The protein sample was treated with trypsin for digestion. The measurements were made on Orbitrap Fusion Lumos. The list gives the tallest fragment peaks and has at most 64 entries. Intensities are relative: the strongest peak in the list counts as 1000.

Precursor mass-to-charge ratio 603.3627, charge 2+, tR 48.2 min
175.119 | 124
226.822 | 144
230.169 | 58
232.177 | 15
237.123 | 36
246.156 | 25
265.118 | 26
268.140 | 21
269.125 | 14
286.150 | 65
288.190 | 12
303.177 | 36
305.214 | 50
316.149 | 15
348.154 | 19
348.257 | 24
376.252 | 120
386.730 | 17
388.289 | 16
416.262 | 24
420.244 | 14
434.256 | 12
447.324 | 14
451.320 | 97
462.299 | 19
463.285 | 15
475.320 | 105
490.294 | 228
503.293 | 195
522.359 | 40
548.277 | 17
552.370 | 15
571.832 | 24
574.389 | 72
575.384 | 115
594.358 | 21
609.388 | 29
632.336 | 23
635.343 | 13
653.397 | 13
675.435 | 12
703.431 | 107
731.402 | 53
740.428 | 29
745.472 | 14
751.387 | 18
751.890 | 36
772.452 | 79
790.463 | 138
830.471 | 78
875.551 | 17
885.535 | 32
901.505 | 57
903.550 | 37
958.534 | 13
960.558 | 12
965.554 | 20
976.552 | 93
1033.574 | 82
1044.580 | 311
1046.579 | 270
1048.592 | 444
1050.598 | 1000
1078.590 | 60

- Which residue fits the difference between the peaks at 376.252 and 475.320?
  gap=99.068; residue=valine (V); residue mass=99.068

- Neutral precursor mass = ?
  Multiplying (m/z − 1.00728) by 2 gives a neutral mass of 1204.711 Da.

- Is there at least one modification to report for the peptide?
  Yes - a TMTpro tag on the N-terminus.

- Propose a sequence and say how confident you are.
  [+304.2071]-AVVESIQR
Chance of being right: 0.99

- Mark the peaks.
  y1: 175.12
y2: 303.18
y3: 416.26
y4: 503.29
y5: 632.34
y6: 731.40
y7: 830.47
b1: 376.25
b2: 475.32
b3: 574.39
b4: 703.43
b5: 790.46
b6: 903.55
y2-NH3: 286.15
b5-H2O: 772.45
b6-H2O: 885.54
a1: 348.26
a2: 447.32
a4: 675.44
a6: 875.55
precursor-H2O++: 594.36
internal VES: 316.15
tag ion: 305.21

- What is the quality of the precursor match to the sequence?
  We calculate m/z 603.3623, so the error is +0.7 ppm.